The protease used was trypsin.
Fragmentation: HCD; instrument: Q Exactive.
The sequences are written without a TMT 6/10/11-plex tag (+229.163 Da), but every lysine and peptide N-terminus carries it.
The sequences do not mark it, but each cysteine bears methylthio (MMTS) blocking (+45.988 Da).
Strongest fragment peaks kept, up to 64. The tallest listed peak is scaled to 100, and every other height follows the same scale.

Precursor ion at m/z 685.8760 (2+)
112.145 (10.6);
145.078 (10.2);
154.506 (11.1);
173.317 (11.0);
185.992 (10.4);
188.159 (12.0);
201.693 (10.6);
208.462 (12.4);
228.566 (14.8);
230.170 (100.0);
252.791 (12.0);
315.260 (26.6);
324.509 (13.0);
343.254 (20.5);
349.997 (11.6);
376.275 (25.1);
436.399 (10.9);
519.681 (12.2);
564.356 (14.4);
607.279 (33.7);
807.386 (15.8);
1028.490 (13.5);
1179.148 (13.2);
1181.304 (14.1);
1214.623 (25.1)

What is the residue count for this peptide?
It contains 8 residues.

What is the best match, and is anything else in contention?
ICDSLSTK
Confidence in the match: 90%

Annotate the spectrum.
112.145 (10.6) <?>;
145.078 (10.2) <?>;
154.506 (11.1) <?>;
173.317 (11.0) <?>;
185.992 (10.4) <?>;
188.159 (12.0) <?>;
201.693 (10.6) <?>;
208.462 (12.4) <?>;
228.566 (14.8) <?>;
230.170 (100.0) <cleaved tag>;
252.791 (12.0) <?>;
315.260 (26.6) <a1>;
324.509 (13.0) <?>;
343.254 (20.5) <b1>;
349.997 (11.6) <?>;
376.275 (25.1) <y1>;
436.399 (10.9) <?>;
519.681 (12.2) <?>;
564.356 (14.4) <y3>;
607.279 (33.7) <b3>;
807.386 (15.8) <b5>;
1028.490 (13.5) <y7>;
1179.148 (13.2) <?>;
1181.304 (14.1) <?>;
1214.623 (25.1) <?>